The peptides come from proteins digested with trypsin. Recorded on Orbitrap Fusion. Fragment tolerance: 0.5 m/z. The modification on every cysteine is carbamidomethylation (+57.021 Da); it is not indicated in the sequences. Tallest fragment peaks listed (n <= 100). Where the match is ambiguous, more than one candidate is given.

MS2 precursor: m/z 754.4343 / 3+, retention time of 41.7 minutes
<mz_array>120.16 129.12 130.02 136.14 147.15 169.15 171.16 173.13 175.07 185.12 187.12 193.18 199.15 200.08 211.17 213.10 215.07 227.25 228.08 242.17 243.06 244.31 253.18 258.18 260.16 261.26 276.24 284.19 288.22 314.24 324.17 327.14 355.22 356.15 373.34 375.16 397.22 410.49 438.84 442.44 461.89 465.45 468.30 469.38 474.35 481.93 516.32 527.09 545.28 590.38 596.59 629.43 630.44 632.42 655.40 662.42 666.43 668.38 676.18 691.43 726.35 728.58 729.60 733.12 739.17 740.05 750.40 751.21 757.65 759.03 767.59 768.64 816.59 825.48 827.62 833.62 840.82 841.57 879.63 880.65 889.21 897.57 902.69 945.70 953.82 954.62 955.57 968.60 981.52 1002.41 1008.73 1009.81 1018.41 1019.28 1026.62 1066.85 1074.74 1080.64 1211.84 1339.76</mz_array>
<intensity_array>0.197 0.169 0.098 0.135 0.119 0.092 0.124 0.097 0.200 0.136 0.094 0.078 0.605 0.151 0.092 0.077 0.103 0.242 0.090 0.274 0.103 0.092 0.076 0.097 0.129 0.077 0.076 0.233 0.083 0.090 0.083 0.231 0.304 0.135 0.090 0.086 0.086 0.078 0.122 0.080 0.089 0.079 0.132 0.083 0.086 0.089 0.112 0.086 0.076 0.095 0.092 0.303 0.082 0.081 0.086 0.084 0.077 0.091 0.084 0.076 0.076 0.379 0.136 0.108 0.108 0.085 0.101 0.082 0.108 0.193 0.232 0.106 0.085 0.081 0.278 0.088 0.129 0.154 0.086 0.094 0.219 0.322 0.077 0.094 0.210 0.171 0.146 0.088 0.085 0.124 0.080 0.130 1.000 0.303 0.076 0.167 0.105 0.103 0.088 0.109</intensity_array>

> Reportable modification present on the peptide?
No modification to report.

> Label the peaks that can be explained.
175.07 is y1 | 288.22 is y2 | 516.32 is y4 | 629.43 is y5 | 827.62 is y7 | 1211.84 is y10 | 1339.76 is y11 | 739.17 is y12(2+) | 897.57 is y15(2+) | 1018.41 is y18(2+) | 1074.74 is y19(2+) | 227.25 is b2 | 284.19 is b3 | 355.22 is b4 | 468.30 is b5 | 461.89 is b9(2+) | 199.15 is a2 | 728.58 is y6 or b7 | 120.16 is immonium F | 630.44 is y5 isotope

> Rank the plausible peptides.
ILGAIIFGHQQQQVVINNIR - very strong, 99%

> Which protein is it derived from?
Polyribonucleotide nucleotidyltransferase (pnp, P57454), residues 201 to 220.

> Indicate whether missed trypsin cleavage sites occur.
No missed sites.

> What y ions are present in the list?
y1, y2, y4, y5, y7, y10, y11, y12, y15, y18 and y19.